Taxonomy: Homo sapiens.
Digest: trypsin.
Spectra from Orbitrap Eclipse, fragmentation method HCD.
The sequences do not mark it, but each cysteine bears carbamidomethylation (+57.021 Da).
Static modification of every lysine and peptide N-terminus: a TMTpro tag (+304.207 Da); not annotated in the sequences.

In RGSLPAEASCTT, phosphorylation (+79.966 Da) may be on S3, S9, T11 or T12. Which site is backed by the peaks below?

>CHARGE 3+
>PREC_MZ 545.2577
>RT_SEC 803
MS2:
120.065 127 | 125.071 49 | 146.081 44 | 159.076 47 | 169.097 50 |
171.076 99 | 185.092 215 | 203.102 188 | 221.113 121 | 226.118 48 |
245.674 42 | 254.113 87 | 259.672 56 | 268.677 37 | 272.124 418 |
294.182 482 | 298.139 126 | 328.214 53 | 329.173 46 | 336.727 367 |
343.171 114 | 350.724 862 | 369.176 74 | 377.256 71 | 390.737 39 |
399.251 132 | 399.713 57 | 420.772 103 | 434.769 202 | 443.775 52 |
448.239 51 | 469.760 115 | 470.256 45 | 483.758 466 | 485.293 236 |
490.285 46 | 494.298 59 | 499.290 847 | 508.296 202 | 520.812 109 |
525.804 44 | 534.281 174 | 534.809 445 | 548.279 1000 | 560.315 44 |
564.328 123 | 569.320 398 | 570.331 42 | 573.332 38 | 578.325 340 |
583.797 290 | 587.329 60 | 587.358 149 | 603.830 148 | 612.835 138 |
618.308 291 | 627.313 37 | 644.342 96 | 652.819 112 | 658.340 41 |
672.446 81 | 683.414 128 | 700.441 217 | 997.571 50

The position is S3, as in RGS[+79.9663]LPAEASCTT. Fits S3, not S9: b6++ at 483.758, b7++ at 548.279 and b8++ at 583.797. b6++ at 483.758, b7++ at 548.279 and b8++ at 583.797 can be matched with the modification on S3, but not with it on T11. The observation of b6++ at 483.758, b7++ at 548.279 and b8++ at 583.797 is consistent with S3 and inconsistent with T12.

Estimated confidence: high, 99%
Peak annotations: 548.279 [b7++] | 350.724 [b4-H3PO4++] | 499.290 [b7-H3PO4++] | 294.182 [b3-H3PO4++] | 483.758 [b6++] | 534.809 [b8-H3PO4++] | 272.124 [AEA internal] | 578.325 [b9-H3PO4++] | 618.308 [b9-H2O++] | 583.797 [b8++] | 700.441 [b4-H3PO4] | 434.769 [b6-H3PO4++] | 203.102 [y2-H2O] | 587.358 [b3-H3PO4] | 399.251 [b5-H3PO4++] | 120.065 [y1] | 298.139 [PAE internal] | 221.113 [y2] | 343.171 [b3++] | 254.113 [AEA-H2O internal] | 369.176 [PAEA internal] | 399.713 [b4++] | 259.672 [b2++] | 448.239 [b5++] | 169.097 [PA internal] | 997.571 [b7-H3PO4] | 159.076 [AS internal] | 658.340 [b10-H3PO4++] | 627.313 [b9++]